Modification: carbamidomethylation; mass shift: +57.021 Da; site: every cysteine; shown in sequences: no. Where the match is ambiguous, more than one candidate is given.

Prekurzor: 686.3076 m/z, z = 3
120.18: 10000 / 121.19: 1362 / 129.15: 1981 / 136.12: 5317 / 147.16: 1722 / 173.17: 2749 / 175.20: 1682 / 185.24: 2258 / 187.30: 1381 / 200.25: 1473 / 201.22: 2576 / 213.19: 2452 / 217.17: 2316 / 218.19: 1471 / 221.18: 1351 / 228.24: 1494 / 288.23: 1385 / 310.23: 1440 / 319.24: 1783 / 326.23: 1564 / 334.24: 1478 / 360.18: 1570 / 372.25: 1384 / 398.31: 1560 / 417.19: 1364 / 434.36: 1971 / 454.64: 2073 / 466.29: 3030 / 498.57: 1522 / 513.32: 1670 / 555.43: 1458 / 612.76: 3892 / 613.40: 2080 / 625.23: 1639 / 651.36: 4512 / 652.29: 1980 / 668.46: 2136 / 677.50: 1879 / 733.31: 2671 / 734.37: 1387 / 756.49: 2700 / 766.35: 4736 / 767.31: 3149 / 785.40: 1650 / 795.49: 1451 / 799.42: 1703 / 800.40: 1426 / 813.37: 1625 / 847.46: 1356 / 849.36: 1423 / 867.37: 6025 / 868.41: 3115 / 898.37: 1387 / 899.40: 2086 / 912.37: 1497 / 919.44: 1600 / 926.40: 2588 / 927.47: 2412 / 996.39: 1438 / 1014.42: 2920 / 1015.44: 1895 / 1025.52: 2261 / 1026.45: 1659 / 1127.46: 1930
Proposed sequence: YSM[+15.9949]NISMSLFTN[+0.9840]GQFSGR [0.40]
Neutral mass: 2055.901 Da
What each peak is: 175.20: y1; 319.24: y3; 466.29: y4; 651.36: y6; 326.23: y6²⁺; 766.35: y7; 867.37: y8; 434.36: y8²⁺; 1014.42: y9; 1127.46: y10; 625.23: b5; 849.36: y8-H2O; 912.37: b8-H2O; 513.32: b9-H2O²⁺; 120.18: immonium F; 136.12: immonium Y; 652.29: y6+i; 868.41: y8+i; 1015.44: y9+i

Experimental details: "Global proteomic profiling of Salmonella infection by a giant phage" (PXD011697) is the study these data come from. This sample is of Salmonella phage SPN3US origin. The sample: material: cells; medium: M9CA medium with glucose. The proteins had been digested by trypsin. Run on Orbitrap Fusion Lumos. Fragments were measured at unit resolution, so match them within 0.5 m/z.